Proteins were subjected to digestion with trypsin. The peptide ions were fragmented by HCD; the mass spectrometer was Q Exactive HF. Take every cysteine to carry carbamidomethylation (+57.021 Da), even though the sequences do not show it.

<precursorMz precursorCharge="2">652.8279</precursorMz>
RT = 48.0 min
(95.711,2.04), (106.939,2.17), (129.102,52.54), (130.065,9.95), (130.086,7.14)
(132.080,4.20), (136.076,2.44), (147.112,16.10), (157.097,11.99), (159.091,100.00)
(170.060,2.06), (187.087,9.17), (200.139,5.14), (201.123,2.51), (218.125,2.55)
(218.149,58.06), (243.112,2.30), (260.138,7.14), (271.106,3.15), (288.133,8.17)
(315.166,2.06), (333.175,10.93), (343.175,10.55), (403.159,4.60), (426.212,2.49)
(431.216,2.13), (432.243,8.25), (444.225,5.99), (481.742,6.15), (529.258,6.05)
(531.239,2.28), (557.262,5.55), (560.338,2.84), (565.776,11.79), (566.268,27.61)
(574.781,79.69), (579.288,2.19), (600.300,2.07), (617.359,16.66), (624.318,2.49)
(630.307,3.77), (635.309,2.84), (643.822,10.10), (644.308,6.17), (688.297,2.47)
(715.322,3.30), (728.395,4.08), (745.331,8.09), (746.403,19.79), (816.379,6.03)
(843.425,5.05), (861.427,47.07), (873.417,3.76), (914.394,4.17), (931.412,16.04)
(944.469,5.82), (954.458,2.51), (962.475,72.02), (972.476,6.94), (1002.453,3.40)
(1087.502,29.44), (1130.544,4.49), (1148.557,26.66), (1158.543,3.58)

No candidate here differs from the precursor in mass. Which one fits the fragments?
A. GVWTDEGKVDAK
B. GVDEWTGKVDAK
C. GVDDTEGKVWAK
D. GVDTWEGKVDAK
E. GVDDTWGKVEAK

(A)
Looking at matched b and y ions, we get 21 for A, 15 for B, 8 for C, 16 for D and 8 for E.

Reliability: 0.99
Peak assignments: 129.102 (a2), 130.086 (y1-NH3), 147.112 (y1), 157.097 (b2), 159.091 (immonium W), 200.139 (y2-H2O), 201.123 (y2-NH3), 218.149 (y2), 260.138 (internal WT-CO), 288.133 (internal WT), 315.166 (y3-H2O), 333.175 (y3), 343.175 (b3), 403.159 (internal WTD), 426.212 (b4-H2O), 431.216 (y8^2+), 432.243 (y4), 444.225 (b4), 481.742 (y9^2+), 560.338 (y5), 565.776 (y10-H2O^2+), 566.268 (y10-NH3^2+), 574.781 (y10^2+), 617.359 (y6), 624.318 (y11^2+), 643.822 (p-H2O^2+), 644.308 (p-NH3^2+), 688.297 (b6), 728.395 (y7-H2O), 746.403 (y7), 843.425 (y8-H2O), 861.427 (y8), 944.469 (y9-H2O), 954.458 (b9-H2O), 962.475 (y9), 972.476 (b9), 1087.502 (b10), 1130.544 (y10-H2O), 1148.557 (y10), 1158.543 (b11)